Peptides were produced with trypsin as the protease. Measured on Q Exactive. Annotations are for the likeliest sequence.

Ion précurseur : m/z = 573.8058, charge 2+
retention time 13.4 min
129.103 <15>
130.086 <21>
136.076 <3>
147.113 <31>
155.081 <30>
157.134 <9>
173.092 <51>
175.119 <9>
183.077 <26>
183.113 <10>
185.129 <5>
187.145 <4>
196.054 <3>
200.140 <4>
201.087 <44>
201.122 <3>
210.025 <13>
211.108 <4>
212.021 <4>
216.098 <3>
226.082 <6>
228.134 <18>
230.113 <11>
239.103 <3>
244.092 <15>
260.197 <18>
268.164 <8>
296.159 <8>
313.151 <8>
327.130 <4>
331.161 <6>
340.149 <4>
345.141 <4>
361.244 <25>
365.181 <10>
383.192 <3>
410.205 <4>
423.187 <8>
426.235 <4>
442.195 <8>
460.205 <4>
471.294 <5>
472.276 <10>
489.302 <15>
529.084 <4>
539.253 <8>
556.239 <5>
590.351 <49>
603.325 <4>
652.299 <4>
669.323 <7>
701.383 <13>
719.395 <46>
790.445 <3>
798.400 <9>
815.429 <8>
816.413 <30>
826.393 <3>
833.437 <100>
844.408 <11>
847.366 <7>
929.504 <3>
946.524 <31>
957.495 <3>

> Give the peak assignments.
y1 +K at 147.113; y2 +I at 260.197; y3 +T at 361.244; y4 +Q at 489.302; y5 +T at 590.351; y6 +E at 719.395; y7 +N at 833.437; y8 +L at 946.524; b2 +EA at 201.087; y1-H2O at 129.103; y1-NH3 at 130.086; y4-H2O at 471.294; y4-NH3 at 472.276; y6-H2O at 701.383; y7-H2O at 815.429; y7-NH3 at 816.413; b2-H2O at 183.077; b3-H2O at 296.159; b4-H2O at 410.205; a2 at 173.092; internal AL-CO at 157.134; internal AL at 185.129; internal LN-CO at 200.140; internal NE-CO at 216.098; internal NE-H2O at 226.082; internal LN at 228.134; internal TQ at 230.113; internal NE at 244.092; internal TQT-H2O at 313.151; internal NET-H2O at 327.130; internal TQT at 331.161; internal NET at 345.141; internal ETQT at 460.205

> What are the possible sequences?
EALNETQTIK
ID confidence: very high